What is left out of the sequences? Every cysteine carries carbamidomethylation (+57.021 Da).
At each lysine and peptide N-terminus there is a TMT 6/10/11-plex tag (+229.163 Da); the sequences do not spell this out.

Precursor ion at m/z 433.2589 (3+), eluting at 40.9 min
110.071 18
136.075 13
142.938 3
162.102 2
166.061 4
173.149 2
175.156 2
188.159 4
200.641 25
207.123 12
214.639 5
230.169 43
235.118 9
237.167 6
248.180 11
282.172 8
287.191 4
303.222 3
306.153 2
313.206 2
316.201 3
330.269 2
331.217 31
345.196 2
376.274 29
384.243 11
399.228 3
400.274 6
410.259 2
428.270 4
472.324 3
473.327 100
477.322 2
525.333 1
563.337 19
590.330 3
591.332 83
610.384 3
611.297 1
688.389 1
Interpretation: TPYPHPK
Certainty: 99%
Other candidates: none
PTMs: only the fixed ones
Elemental formula: C56[13C]8H98N12[15N]2O14
Calculated mass: 1296.7596 Da
Share of listed intensity explained: 79%
Cleavages seen: 6 of 6
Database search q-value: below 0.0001
Observed mass: 1296.755 Da
Order not shown by the fragments: none
Interpreted peaks: 110.071 -> immonium H; 136.075 -> immonium Y; 207.123 -> int PH-CO; 230.169 -> whole tag; 235.118 -> int PH; 237.167 -> y2²⁺; 303.222 -> a1; 331.217 -> b1; 376.274 -> y1; 400.274 -> a2; 410.259 -> b2-H2O; 428.270 -> b2; 473.327 -> y2; 563.337 -> a3; 591.332 -> b3; 610.384 -> y3; 688.389 -> b4

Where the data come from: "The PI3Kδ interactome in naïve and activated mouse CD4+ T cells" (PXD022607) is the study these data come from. Taxonomy: Mus musculus. Recorded for this sample: material: CD4+ T cell blasts; extract: streptavidin affinity purification; mixed: p110δ-AviTag vs control pull-down, unstimulated vs TCR-stimulated. The protein sample was treated with trypsin for digestion. The mass spectrometer used was Q Exactive Plus, with HCD as the fragmentation method.